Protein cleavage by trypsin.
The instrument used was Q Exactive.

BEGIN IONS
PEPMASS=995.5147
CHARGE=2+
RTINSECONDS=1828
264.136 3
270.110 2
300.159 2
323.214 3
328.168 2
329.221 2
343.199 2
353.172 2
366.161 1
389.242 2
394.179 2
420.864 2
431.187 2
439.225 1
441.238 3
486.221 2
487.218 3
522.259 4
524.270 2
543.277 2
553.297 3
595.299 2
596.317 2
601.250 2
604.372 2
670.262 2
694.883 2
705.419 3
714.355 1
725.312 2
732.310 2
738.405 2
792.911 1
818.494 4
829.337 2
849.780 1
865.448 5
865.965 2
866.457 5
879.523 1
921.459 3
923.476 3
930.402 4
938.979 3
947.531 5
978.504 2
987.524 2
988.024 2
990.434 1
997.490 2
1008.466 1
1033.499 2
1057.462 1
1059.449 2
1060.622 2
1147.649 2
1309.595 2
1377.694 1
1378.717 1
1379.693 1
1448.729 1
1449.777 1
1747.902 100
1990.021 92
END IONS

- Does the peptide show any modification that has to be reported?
  Modifications to report: none.

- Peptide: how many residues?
  The peptide is 18 residues long.

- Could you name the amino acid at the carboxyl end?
  Lysine, symbol K.

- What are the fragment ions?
  389.242 (y3 +IEK), 604.372 (y5 +SK), 705.419 (y6 +T), 818.494 (y7 +L), 947.531 (y8 +E), 1060.622 (y9 +L), 1147.649 (y10 +S), 1377.694 (y12 +DD), 1448.729 (y13 +A), 1747.902 (y16 +PTT), 938.979 (y17^2 +E), 441.238 (b4), 930.402 (b9), 865.448 (y16-18^2), 524.270 (b5-18), 595.299 (b6-18), 1990.021 (prec), 486.221 (internal-PTTAD)

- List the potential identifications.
  LEPTTADDSLELTSKIEK (very strong)